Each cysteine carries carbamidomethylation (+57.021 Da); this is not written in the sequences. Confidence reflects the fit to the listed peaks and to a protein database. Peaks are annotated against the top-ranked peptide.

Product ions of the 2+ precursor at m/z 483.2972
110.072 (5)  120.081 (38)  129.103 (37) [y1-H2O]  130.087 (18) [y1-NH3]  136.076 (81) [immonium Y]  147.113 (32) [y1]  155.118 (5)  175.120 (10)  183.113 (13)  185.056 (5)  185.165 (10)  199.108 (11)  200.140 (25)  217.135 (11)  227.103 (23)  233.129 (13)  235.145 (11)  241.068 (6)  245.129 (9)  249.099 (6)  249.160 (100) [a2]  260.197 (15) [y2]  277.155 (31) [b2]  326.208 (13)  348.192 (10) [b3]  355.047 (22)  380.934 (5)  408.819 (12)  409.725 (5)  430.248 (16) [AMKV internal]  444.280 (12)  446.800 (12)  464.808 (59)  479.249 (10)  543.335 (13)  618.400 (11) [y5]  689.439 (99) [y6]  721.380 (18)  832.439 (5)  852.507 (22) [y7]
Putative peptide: LYAMKVLK, very high, 98%
Chemical formula: C46H80N10O10S
Share of listed intensity explained: 55%
Bond coverage: 5 of 7

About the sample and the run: This sample is of Homo sapiens origin. Cleavage enzyme: trypsin. MS2 fragmentation method: HCD.